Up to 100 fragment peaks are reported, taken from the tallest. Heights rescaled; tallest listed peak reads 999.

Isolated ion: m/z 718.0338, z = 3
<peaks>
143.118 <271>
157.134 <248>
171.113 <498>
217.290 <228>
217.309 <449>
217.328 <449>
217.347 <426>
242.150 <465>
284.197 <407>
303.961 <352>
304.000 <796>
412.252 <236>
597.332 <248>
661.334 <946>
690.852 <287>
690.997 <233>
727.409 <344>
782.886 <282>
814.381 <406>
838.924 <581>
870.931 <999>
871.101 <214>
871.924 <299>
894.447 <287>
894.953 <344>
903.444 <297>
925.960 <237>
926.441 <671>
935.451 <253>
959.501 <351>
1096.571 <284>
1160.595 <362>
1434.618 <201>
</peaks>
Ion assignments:
661.334	y5
814.381	y14(2+)
870.931	y15(2+) +L
171.113	b2 +VA
284.197	b3 +I
412.252	b4 +Q
1160.595	b11
597.332	y5-CH4SO
690.852	y12-H2O(2+)
838.924	y15-CH4SO(2+)
925.960	y16-H2O(2+)
926.441	y16-NH3(2+)
143.118	a2
242.150	internal-IQ
Top hit: VAIQLNDTHPAM[Oxidation]AIPELM[Oxidation]R [fairly confident, 90%]
Theoretical neutral mass: 2151.0816 Da
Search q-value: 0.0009
Precursor neutral mass: 2151.080 Da
Residues the ladder does not order: V1-A2, N6-A11, M12-I14, P15-R19

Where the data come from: The biological material was derived from Danio rerio. Recorded for this sample: material: photoreceptor outer segments (retina); genotype: bbs1 knockout; time: adult, 5 months; extract: sucrose gradient enriched outer segments. Proteolysis was carried out with trypsin. The peptide ions were fragmented by HCD; the mass spectrometer was Q Exactive HF.